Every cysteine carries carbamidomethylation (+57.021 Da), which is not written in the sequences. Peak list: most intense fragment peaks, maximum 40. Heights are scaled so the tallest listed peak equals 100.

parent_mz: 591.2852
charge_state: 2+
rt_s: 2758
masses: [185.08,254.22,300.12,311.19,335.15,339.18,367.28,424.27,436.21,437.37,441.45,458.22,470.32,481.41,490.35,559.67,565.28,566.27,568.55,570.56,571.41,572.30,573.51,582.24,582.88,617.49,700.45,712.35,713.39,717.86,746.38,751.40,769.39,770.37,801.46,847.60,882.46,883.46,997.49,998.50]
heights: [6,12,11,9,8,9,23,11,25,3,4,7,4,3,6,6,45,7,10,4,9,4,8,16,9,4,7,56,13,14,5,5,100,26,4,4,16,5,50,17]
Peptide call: ALS[Formyl]IGFETCR
ID confidence: highly likely, 90%
Molecular formula: C50H80N14O17S; Theoretical neutral mass: 1180.5547 Da; Precursor error: +1.0 ppm; Intensity explained: 74%; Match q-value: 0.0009; Protein match: CD44 antigen (CD44, P16070); Position in protein: 69-78; Species: Homo sapiens; Measured neutral mass: 1180.556 Da; Stretches of unproven order: A1-L2, C9-R10
Explained peaks: 769.39: y6 | 712.35: y5 | 997.49: y8 | 565.28: y4 | 770.37: y6 isotope | 436.21: y3 | 998.50: y8 isotope | 582.24: p-H2O++ | 882.46: y7 | 713.39: y5 isotope | 300.12: b3 | 335.15: y2 | 566.27: y4 isotope | 185.08: b2 | 490.35: y8-H2O++ | 883.46: y7 isotope | 751.40: y6-H2O | 746.38: b7 | 617.49: b6 | 847.60: b8 | 470.32: b5 | 437.37: y3 isotope

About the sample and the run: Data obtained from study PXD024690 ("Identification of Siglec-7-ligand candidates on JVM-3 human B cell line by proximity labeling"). Origin (species): Homo sapiens. Conditions of this sample: strain: JVM-3; material: cells; treatment: Siglec-7-Fc bait; extract: streptavidin pull-down of proximity-biotinylated proteins. Cleaved with trypsin. Mass spectrometer: LTQ Orbitrap Elite. Fragmentation method: CID. Fragment tolerance: 0.5 m/z.